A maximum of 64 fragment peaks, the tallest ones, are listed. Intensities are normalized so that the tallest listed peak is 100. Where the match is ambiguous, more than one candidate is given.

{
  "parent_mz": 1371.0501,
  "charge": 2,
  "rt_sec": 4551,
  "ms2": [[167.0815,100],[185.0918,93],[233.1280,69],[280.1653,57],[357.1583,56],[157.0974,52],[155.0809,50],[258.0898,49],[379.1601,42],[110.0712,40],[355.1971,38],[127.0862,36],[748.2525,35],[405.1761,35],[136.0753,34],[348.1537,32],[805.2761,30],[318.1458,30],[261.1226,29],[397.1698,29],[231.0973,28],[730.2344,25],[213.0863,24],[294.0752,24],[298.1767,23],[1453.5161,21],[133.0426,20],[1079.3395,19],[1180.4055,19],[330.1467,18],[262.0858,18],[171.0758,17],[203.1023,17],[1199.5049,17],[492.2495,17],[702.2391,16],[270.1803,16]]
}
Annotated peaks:
- y(2) +C[Carbamidomethyl]D, 294.0752
- y(6), 748.2525
- y(7) +G, 805.2761
- y(9) +C[Carbamidomethyl]N, 1079.3395
- y(10) +T, 1180.4055
- y(12) +LC[Carbamidomethyl], 1453.5161
- b(2) +ET, 231.0973
- y(6)-H2O, 730.2344
- b(2)-H2O, 213.0863
- b(4)-H2O, 397.1698
- a(2), 203.1023
- PSL-H2O internal, 280.1653
- PSL internal, 298.1767
- GPY internal, 318.1458
- PYS-H2O internal, 330.1467
- PYS internal, 348.1537
- PSLG internal, 355.1971
- PC[Carbamidomethyl]V internal, 357.1583
- GPYS internal, 405.1761
- Imm-H, 110.0712
- Imm-C(cam), 133.0426
- Imm-Y, 136.0753
Suggested sequence: ETPSLGPYSPC[Carbamidomethyl]VLC[Carbamidomethyl]TC[Carbamidomethyl]NGHSETC[Carbamidomethyl]D
Posterior probability: 0.90
Modified residues: carbamidomethylation on C11, carbamidomethylation on C14, carbamidomethylation on C16 and carbamidomethylation on C23
Molecular formula: C110H169N31O43S4
Calculated mass: 2740.0873 Da
Precursor error: -0.6 ppm
Backbone bonds with an ion: 7 of 23
Organism: Mus musculus
Neutral mass: 2740.086 Da
Order not shown by the fragments: E1-T2, P3-V12, L13-C14, C16-N17, H19-T22, C23-D24

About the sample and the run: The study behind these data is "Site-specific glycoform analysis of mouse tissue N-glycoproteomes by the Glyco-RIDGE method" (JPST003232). The sample was obtained from Mus musculus. Sample details: material: stomach. Proteolysis was carried out with trypsin. Instrument: LTQ Orbitrap Velos.